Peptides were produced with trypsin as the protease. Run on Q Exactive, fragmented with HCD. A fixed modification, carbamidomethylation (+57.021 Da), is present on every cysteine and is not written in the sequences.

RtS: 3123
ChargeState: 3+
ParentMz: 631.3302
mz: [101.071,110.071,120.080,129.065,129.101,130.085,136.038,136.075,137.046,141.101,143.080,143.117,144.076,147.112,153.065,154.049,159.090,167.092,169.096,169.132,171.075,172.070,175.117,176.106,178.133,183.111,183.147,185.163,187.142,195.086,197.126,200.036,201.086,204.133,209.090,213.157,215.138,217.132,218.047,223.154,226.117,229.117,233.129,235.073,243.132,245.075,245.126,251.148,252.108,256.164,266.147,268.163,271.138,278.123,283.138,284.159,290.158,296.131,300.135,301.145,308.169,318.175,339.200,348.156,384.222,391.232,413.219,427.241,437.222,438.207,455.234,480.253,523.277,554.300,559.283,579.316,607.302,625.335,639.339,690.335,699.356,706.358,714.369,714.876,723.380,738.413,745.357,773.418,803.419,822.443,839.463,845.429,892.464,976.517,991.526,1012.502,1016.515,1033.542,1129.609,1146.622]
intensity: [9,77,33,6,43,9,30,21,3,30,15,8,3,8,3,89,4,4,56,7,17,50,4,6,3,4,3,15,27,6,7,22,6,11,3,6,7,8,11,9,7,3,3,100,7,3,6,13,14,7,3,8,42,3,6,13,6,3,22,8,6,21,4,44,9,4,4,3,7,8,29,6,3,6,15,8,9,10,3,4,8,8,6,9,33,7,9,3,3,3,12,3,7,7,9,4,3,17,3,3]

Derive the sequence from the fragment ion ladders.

Precursor m/z 631.3302, charge 3+, neutral mass 1890.969 Da.

For the y series, read from the C-terminus and start from water plus a proton (19.018):
y1 147.112: +128.094 = K
y2 204.133: +57.021 = G
y3 318.175: +114.042 = N
y4 455.234: +137.059 = H
y5 554.300: +99.066 = V
y6 625.335: +71.035 = A
y7 738.413: +113.078 = L/I
y8 839.463: +101.050 = T
y9 976.517: +137.054 = H
y10 1033.542: +57.025 = G
y11 1146.622: +113.080 = L/I
What remains between the final y ion and the whole peptide (MH+)? 745.35 = an unread stretch

b series (read from the N-terminus; start 1.007, a proton):
b2 235.073: +234.066 = a gap consistent with M(+15.99) + S
b3 348.156: +113.083 = L/I

From b 348.156, y 1146.622 and the neutral mass: 398.21 = an unread stretch

Together the steps give [234.066 Da]L[398.21 Da]LGHTLAVHNGK, with each open stretch written as its mass. Any L could be I.

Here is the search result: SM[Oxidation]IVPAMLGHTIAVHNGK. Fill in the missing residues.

- SM[Oxidation]: calculated 234.067, observed 234.066
- VPAM: calculated 398.199, observed 398.21
Total: 1890.981 Da calculated, 1890.969 Da from the precursor.

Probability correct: 99%
Annotation: immonium H 110.071 | y1-H2O 129.101 | y1-NH3 130.085 | y1 147.112 | b2-CH4SO 171.075 | y2 204.133 | b2 235.073 | int. VPA 268.163 | int. GHT-H2O 278.123 | b3-CH4SO 284.159 | int. GHT 296.131 | int. PAM 300.135 | y3-NH3 301.145 | int. LGH 308.169 | y3 318.175 | b3 348.156 | int. PAML 413.219 | y4-H2O 437.222 | y4-NH3 438.207 | y4 455.234 | y9-NH3^2 480.253 | y5 554.300 | y6 625.335 | y12^2 639.339 | y14-H2O^2 714.369 | y14-NH3^2 714.876 | y14^2 723.380 | y7 738.413 | y8-NH3 822.443 | y8 839.463 | y9 976.517 | y10-NH3 1016.515 | y10 1033.542 | y11-NH3 1129.609 | y11 1146.622